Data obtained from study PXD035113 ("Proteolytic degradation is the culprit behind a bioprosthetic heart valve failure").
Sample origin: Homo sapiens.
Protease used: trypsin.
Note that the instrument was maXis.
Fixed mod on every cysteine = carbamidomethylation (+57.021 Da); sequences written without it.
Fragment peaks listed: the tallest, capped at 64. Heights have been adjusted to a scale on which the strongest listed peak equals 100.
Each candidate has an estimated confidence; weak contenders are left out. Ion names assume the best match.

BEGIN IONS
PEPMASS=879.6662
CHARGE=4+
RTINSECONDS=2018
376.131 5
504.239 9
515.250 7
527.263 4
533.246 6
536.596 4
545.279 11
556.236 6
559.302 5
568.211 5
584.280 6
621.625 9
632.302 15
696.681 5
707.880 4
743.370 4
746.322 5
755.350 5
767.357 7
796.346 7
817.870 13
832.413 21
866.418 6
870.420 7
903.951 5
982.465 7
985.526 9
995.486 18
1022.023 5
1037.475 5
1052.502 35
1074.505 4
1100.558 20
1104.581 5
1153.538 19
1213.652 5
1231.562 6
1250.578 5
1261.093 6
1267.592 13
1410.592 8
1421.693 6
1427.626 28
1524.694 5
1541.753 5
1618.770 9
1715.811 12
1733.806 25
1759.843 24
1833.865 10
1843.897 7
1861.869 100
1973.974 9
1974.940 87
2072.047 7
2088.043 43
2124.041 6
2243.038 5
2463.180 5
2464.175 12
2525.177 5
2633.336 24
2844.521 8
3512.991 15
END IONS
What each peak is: 376.131 int. CNT, 504.239 y4, 632.302 y5, 696.681 b20^3+, 767.357 b15^2+, 817.870 b16^2+, 832.413 y7, 982.465 b10, 995.486 y8, 1052.502 y9, 1153.538 y10, 1250.578 y11-NH3, 1267.592 y11, 1410.592 y12-NH3, 1427.626 y12, 1715.811 b17-H2O, 1733.806 b17, 1833.865 a18, 1861.869 b18, 1974.940 b19, 2088.043 b20, 2463.180 b23, 2464.175 b23 13C
Proposed peptides:
  NGHSESSGLIHLEGDTVQIICNTGYSLQNNEK at M+1 (fair, 75%)
Neutral mass: 3514.636 Da (M+1 peak)